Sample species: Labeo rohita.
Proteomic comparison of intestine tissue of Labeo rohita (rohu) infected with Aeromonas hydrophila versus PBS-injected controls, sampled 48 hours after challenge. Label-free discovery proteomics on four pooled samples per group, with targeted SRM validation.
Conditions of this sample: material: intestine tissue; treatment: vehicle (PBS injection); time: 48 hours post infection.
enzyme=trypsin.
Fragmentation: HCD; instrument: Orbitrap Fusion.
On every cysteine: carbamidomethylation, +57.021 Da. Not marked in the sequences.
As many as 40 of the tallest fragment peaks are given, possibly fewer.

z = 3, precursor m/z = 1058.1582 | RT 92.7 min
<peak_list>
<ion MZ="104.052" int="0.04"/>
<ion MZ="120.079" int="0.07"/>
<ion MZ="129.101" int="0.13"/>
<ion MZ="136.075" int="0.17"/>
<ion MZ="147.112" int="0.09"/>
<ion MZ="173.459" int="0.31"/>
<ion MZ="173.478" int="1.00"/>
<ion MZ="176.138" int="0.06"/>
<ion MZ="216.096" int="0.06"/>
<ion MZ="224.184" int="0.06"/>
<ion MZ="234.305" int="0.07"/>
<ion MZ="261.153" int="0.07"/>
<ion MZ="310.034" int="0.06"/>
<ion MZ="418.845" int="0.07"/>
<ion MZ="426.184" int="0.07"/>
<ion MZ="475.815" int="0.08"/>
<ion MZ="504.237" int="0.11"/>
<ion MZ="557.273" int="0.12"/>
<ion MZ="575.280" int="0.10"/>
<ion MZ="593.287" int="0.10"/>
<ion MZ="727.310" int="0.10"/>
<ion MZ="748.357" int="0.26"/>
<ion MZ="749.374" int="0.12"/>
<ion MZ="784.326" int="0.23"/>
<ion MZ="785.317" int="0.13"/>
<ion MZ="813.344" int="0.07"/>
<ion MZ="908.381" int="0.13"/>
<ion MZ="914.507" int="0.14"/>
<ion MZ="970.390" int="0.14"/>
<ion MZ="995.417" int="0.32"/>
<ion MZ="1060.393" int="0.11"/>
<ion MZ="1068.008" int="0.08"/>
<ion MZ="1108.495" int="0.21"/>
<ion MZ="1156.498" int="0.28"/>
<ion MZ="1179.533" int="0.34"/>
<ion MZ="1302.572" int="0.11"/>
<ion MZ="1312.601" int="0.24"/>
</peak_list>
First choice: FGSSITPLGDLNQDGYNDVAISCPFGGENK, probability 90%
Elemental formula: C137H206N36O49S; Monoisotopic mass: 3171.4455 Da; Precursor error: +2.3 ppm; Matched intensity: 36%; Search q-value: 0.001; Protein: Integrin alpha-5-like protein (ROHU_033381, A0A498LIQ6); Protein's organism: Labeo rohita; Measured neutral mass: 3171.453 Da; Residues whose order the peaks leave open: F1-T6, P7-V19, P24-F25, G26-E28
Annotated peaks:
m/z 120.079: Imm-F
m/z 129.101: y1-H2O+
m/z 136.075: Imm-Y
m/z 147.112: y1+
m/z 261.153: y2+
m/z 504.237: y5+
m/z 575.280: b6-H2O+
m/z 593.287: b6+
m/z 748.357: y7+
m/z 908.381: y8+
m/z 995.417: y9+
m/z 1108.495: y10+
m/z 1179.533: y11+